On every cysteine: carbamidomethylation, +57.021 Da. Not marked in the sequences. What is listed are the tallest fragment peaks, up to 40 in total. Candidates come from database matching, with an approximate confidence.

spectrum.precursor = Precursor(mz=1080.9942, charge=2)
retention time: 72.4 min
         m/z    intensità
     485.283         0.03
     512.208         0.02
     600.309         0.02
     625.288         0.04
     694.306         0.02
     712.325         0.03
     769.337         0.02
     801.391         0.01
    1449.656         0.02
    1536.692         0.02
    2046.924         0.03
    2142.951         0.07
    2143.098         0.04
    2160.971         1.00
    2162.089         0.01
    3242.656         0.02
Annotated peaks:
y4: 485.28
b5: 512.21
y5: 600.31
b6: 625.29
b7-H2O: 694.31
b7: 712.33
b8: 769.34
y12: 1449.66
y13: 1536.69
y18: 2046.92
precursor: 2160.97
Candidate sequences:
1. NPDNAISGPWCFTTDPNVR	highly likely
PTMs: only the fixed ones; Formula: C93H137N27O31S; Measured neutral mass: 2159.974 Da

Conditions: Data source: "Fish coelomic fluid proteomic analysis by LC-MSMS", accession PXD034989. The peptides come from proteins digested with trypsin. The mass spectrometer was timsTOF Pro.